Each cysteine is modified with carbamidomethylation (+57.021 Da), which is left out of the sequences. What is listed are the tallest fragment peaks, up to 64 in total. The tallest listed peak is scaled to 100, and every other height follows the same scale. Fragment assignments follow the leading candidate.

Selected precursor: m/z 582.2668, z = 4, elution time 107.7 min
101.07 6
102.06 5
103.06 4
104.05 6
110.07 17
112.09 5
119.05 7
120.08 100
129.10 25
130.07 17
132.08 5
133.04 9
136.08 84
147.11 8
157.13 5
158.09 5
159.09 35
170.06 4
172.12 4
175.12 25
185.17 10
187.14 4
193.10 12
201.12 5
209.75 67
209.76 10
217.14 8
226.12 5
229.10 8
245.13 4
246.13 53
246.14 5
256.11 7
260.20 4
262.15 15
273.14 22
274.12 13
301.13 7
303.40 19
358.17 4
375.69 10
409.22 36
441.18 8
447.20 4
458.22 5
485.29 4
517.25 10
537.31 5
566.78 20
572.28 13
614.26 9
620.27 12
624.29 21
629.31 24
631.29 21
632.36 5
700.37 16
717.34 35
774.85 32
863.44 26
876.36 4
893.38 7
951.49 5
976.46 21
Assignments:
175.12,y1
262.15,y2
409.22,y3
572.28,y4
629.31,y5
976.46,y8
566.78,y9++
624.29,y10++
717.34,y11++
774.85,y12++
274.12,b2
517.25,b4
631.29,b5
893.38,b7
447.20,b7++
158.09,y1-NH3
245.13,y2-NH3
256.11,b2-H2O
193.10,b3-NH3++
614.26,b5-NH3
876.36,b7-NH3
133.04,a1
246.13,a2
358.17,int(KDN)
458.22,int(WDR)
112.09,Imm-R-NH3
120.08,Imm-F
136.08,Imm-Y
159.09,Imm-W
Proposed sequence: CIKDNFDWDRPSYGYFSR (99%)
Calculated monoisotopic mass: 2325.0273 Da | Cleavages seen: 13 of 17 | Observed mass: 2325.038 Da | Residues whose order the peaks leave open: C1-I2, K3-D4, P11-Y13

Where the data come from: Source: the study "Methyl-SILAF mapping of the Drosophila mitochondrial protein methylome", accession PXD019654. The sample under study is from Drosophila melanogaster. Enzyme: trypsin. MS2 fragmentation method: HCD.